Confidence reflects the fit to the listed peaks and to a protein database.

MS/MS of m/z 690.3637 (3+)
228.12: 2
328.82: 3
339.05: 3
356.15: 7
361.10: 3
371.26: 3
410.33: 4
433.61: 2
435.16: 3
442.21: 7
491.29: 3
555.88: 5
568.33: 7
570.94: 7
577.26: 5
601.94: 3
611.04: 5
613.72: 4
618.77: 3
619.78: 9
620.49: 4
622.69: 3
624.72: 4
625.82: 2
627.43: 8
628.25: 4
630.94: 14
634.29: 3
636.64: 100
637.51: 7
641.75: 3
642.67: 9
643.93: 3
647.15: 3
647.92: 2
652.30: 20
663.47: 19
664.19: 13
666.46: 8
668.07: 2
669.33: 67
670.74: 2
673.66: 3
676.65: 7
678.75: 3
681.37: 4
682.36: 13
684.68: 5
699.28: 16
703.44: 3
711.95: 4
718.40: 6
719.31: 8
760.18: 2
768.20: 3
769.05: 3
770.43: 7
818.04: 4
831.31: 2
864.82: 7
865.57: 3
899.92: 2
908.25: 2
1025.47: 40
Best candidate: (+229.16)-GS(+79.97)RGSLNEQIALVLM(+15.99)R - 50%; (+229.16)-GSRGS(+79.97)LNEQIALVLM(+15.99)R - 45%
Protein: Acyl-CoA-binding domain-containing protein 5 (ACBD5, Q5T8D3) | Species: Homo sapiens | Measured neutral mass: 2068.069 Da
Peak annotations under the best match:
m/z 328.82: b5-H3PO4++
m/z 356.15: b2-H3PO4
m/z 435.16: y3
m/z 442.21: b7-H3PO4++
m/z 570.94: b9-H3PO4++
m/z 601.94: y10++
m/z 619.78: b9++
m/z 627.43: b10-H3PO4++
m/z 718.40: y6
m/z 719.31: b12-H3PO4++

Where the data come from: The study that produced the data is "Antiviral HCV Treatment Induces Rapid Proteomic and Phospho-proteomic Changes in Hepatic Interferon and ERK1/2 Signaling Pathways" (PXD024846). The sample analysed here came from Homo sapiens. MS instrument: Orbitrap Fusion. MS2 resolution: low (0.5 m/z tolerance).